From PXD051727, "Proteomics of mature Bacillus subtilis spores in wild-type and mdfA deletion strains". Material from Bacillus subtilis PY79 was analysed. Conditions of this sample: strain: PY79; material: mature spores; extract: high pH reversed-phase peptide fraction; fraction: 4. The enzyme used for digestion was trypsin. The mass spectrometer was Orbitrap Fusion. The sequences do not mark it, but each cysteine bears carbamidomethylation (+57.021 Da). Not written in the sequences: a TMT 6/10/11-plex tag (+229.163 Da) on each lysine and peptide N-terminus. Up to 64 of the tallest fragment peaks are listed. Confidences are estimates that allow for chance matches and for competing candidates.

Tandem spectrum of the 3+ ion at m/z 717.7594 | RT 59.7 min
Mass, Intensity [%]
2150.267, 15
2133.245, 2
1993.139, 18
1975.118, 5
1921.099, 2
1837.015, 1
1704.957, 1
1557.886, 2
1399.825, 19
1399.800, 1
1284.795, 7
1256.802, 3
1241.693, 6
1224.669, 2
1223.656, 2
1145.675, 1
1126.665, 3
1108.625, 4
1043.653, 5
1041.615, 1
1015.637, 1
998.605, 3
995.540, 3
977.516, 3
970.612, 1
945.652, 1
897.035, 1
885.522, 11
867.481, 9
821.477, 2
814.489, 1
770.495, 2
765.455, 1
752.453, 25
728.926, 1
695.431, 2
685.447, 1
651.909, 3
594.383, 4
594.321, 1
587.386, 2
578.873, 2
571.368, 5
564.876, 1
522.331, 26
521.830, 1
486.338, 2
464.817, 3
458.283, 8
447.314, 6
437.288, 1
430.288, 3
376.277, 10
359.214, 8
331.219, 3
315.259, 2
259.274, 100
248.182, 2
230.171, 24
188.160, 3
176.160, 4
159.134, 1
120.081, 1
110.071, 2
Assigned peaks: 120.081 (immonium F) | 230.171 (cleaved tag) | 331.219 (a1+) | 359.214 (b1+) | 376.277 (y1+) | 430.288 (a2+) | 447.314 (y2+) | 458.283 (b2+) | 464.817 (b4++) | 522.331 (b5++) | 571.368 (b3+) | 578.873 (b6++) | 594.383 (y3+) | 685.447 (internal VLKD) | 695.431 (y4+) | 728.926 (b9++) | 752.453 (y5+) | 867.481 (y6+) | 897.035 (y12++) | 995.540 (y7+) | 1043.653 (b5+) | 1108.625 (y8+) | 1223.656 (y9+) | 1224.669 (y9+ M+1) | 1256.802 (a7+) | 1284.795 (b7+) | 1399.825 (b8+) | 1557.886 (b10+) | 1704.957 (b11+)
Rank 1: EVLKDIQN[Deamidated]GTFAK
Reliability: 0.99
Could also be: none
Chemical formula: C89[13C]12H166N19[15N]3O28
Intensity explained: 48%
Bond coverage: 12 of 12
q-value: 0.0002
Taxon: Bacillus subtilis
Measured neutral mass: 2150.256 Da
Stretches of unproven order: none